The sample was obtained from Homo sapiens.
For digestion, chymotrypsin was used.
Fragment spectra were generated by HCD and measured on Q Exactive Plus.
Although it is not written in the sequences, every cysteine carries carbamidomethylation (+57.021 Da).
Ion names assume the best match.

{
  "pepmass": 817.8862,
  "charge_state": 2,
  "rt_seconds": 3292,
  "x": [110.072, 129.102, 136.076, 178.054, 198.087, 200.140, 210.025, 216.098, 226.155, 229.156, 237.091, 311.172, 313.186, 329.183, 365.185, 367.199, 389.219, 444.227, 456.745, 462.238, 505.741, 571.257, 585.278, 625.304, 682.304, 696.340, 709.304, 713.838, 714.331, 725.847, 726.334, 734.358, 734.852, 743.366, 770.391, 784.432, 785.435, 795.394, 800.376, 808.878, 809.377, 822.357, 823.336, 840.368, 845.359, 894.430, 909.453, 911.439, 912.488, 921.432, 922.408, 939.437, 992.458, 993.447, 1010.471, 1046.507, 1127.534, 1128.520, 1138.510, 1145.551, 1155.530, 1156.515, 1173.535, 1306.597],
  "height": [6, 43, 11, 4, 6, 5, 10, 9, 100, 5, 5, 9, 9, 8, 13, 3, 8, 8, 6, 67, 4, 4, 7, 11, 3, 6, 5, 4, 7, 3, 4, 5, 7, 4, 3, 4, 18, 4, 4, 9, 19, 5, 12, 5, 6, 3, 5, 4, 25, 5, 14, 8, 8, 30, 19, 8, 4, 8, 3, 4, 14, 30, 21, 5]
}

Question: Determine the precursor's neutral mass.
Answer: It comes to 1633.758 Da, via (m/z − 1.00728) × 2.

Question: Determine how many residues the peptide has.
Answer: 14 residues long.

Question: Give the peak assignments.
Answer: y2 237.091 | y3 365.185 | y4 462.238 | y5 625.304 | y6 696.340 | y8 909.453 | y9 1046.507 | y11 1306.597 | b2 216.098 | b3 329.183 | b6 726.334 | b7 840.368 | b8 939.437 | b9 1010.471 | b9²⁺ 505.741 | b10 1173.535 | b13²⁺ 743.366 | y4-H2O 444.227 | b2-H2O 198.087 | b3-H2O 311.172 | b5-H2O 571.257 | b6-NH3 709.304 | b7-H2O 822.357 | b7-NH3 823.336 | b8-H2O 921.432 | b8-NH3 922.408 | b9-H2O 992.458 | b9-NH3 993.447 | b10-H2O 1155.530 | b10-NH3 1156.515 | b13-H2O²⁺ 734.358 | b13-NH3²⁺ 734.852 | a8 911.439 | parent-H2O²⁺ 808.878 | parent-NH3²⁺ 809.377 | internal PK 226.155 | internal PKS 313.186 | internal YPK 389.219 | immonium H 110.072 | immonium Y 136.076

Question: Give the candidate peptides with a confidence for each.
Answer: QSIMEHNVAYPKSM - confident, 99%

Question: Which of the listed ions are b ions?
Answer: b2, b3, b6, b7, b8, b9, b10 and b13.